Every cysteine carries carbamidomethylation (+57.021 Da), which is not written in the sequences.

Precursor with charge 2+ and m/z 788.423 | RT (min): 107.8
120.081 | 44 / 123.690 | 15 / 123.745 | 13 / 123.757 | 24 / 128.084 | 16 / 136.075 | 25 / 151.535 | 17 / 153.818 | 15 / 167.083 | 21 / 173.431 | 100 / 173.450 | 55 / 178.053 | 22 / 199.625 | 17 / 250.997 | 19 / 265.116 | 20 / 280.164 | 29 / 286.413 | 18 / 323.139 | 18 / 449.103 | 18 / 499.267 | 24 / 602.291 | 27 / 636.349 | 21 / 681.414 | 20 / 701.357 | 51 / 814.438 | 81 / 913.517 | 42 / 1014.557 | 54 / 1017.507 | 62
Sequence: YTPSLTVIVENSPR
Confidence: fairly confident
Modified residues: none
Chemical formula: C70H114N18O23
Calculated monoisotopic mass: 1574.8304 Da
Explained intensity: 36%
Protein: Tubulin polyglutamylase TTLL5 (Ttll5, Q8CHB8)
Species: Mus musculus
Observed mass: 1574.831 Da
Stretches of unproven order: Y1-T2, P3-L5, E10-R14
Annotated peaks: y5 at 602.291, y6 at 701.357, y7 at 814.438, y8 at 913.517, y9 at 1014.557, b2 at 265.116, y9-NH3 2+ at 499.267, imm. Y at 136.075

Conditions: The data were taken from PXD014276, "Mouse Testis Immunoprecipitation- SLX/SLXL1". Sample species: Mus musculus. The protease here was trypsin. Note that fragmentation was by HCD.